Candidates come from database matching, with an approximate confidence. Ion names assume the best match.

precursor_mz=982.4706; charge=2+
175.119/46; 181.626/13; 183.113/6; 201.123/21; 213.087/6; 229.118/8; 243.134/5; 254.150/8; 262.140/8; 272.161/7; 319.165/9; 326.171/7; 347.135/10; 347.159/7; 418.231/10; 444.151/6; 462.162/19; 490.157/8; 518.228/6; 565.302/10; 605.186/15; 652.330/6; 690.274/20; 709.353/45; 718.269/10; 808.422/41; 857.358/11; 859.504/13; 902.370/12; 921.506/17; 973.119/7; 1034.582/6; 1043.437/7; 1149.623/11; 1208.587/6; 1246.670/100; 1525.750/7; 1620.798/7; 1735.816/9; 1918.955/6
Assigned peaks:
m/z 201.123: a2
m/z 213.087: internal PD
m/z 229.118: b2
m/z 262.140: y2
m/z 326.171: internal PDL
m/z 418.231: y4
m/z 565.302: y5
m/z 652.330: y6
m/z 690.274: a7
m/z 709.353: y7
m/z 718.269: b7
m/z 808.422: y8
m/z 921.506: y9
m/z 1034.582: y10
m/z 1043.437: b10
m/z 1149.623: y11
m/z 1246.670: y12
m/z 1620.798: y16
m/z 1735.816: y17
Matches: {"DLDGN[Ammonia-loss]GYPDLIVGSFGVDK": 0.70, "none of these": 0.30}
Observed mass: 1962.927 Da

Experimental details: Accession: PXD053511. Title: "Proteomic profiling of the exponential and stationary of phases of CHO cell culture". Source species: Cricetulus griseus. Sample details: strain: CHO-K1GS (non-antibody producing); material: cell pellet; medium: CD FortiCHO with 4 mM L-glutamine; treatment: cycloheximide before harvest; dose: 100 µg/ml for 5 min; time: 96 h (exponential phase). The enzyme used for digestion was trypsin. Recorded with HCD fragmentation (instrument: Orbitrap Eclipse).